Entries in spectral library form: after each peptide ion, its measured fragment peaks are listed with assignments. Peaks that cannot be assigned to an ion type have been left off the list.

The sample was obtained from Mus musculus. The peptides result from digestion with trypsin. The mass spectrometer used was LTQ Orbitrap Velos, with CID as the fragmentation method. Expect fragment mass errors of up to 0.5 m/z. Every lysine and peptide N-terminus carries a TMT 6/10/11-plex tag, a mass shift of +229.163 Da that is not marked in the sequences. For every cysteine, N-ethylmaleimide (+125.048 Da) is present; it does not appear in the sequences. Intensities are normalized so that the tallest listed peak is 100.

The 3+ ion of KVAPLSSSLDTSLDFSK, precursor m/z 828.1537
(376.30, 31) "y(1)"
(463.34, 18) "y(2)"
(610.44, 45) "y(3)"
(671.57, 22) "b(9)++ or y(10)++"
(725.40, 54) "y(4)"
(726.21, 16) "y(4) M+1"
(728.99, 90) "b(10)++"
(770.52, 24) "b(11)-H2O++"
(779.55, 65) "b(11)++"
(838.49, 26) "y(5)"
(863.62, 22) "y(14)++"
(870.58, 62) "b(13)-H2O++"
(879.45, 24) "b(13)++"
(907.52, 17) "y(6)-H2O"
(925.45, 31) "y(6)"
(937.12, 100) "b(14)++"
(950.62, 18) "b(5)-NH3"
(1010.56, 49) "b(15)++"
(1026.58, 43) "y(7)"
(1027.55, 24) "y(7) M+1"
(1141.62, 38) "y(8)"
Est. probability: 0.99

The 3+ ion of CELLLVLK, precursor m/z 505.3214
(376.25, 8) "y(1)"
(377.21, 2) "y(1) M+1"
(430.13, 33) "a(1)"
(588.11, 9) "y(3)"
(589.20, 1) "y(3) M+1"
(701.47, 100) "y(4)"
Est. probability: 0.85